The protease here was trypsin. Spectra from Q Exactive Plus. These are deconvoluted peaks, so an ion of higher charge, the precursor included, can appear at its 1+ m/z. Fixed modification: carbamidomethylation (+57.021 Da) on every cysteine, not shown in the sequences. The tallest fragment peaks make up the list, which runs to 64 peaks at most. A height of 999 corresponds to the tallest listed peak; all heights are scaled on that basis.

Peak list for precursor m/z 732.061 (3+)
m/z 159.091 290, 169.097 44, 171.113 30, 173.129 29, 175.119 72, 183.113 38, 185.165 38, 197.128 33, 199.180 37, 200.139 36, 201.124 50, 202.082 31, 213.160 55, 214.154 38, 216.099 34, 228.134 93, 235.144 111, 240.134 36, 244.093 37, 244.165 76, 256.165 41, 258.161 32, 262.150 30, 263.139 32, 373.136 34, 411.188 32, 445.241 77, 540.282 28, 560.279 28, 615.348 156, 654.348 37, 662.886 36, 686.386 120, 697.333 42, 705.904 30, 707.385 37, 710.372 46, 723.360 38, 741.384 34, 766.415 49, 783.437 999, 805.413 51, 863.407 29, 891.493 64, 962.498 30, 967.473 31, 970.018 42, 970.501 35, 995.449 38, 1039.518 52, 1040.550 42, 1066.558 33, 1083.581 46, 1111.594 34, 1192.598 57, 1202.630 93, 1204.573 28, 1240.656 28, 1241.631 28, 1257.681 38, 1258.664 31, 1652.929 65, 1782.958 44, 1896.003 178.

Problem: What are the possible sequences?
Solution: AALNEELEKIEK[Carbamyl]PAGISNPK, 90%

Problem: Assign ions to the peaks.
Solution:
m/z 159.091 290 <unassigned>, 169.097 44 <int(PA)>, 171.113 30 <int(GI)>, 173.129 29 <int(IS-28)>, 175.119 72 <unassigned>, 183.113 38 <int(IS-18)>, 185.165 38 <unassigned>, 197.128 33 <unassigned>, 199.180 37 <unassigned>, 200.139 36 <int(LN-28)>, 201.124 50 <int(IS)>, 202.082 31 <int(SN)>, 213.160 55 <unassigned>, 214.154 38 <unassigned>, 216.099 34 <int(NE-28)>, 228.134 93 <int(LN)>, 235.144 111 <unassigned>, 240.134 36 <unassigned>, 244.093 37 <int(NE)>, 244.165 76 <y(2)>, 256.165 41 <b(3)>, 258.161 32 <unassigned>, 262.150 30 <unassigned>, 263.139 32 <unassigned>, 373.136 34 <int(NEE)>, 411.188 32 <unassigned>, 445.241 77 <y(4)>, 540.282 28 <int(PAGISN)>, 560.279 28 <unassigned>, 615.348 156 <y(6)>, 654.348 37 <unassigned>, 662.886 36 <y(12)^2>, 686.386 120 <y(7)>, 697.333 42 <unassigned>, 705.904 30 <unassigned>, 707.385 37 <unassigned>, 710.372 46 <unassigned>, 723.360 38 <b(7)-18>, 741.384 34 <b(7)>, 766.415 49 <y(8)-17>, 783.437 999 <y(8)>, 805.413 51 <unassigned>, 863.407 29 <unassigned>, 891.493 64 <unassigned>, 962.498 30 <unassigned>, 967.473 31 <unassigned>, 970.018 42 <y(17)^2>, 970.501 35 <unassigned>, 995.449 38 <unassigned>, 1039.518 52 <unassigned>, 1040.550 42 <unassigned>, 1066.558 33 <y(10)-17>, 1083.581 46 <y(10)>, 1111.594 34 <b(10)>, 1192.598 57 <unassigned>, 1202.630 93 <unassigned>, 1204.573 28 <unassigned>, 1240.656 28 <b(11)>, 1241.631 28 <unassigned>, 1257.681 38 <unassigned>, 1258.664 31 <unassigned>, 1652.929 65 <unassigned>, 1782.958 44 <unassigned>, 1896.003 178 <unassigned>.

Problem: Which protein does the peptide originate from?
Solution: PrkA AAA domain protein (CAZ10_18930, A0A072ZDF1), residues 527 to 546 (other genes whose proteins hold it: 3).

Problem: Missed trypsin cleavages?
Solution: 1, C-terminal to K9.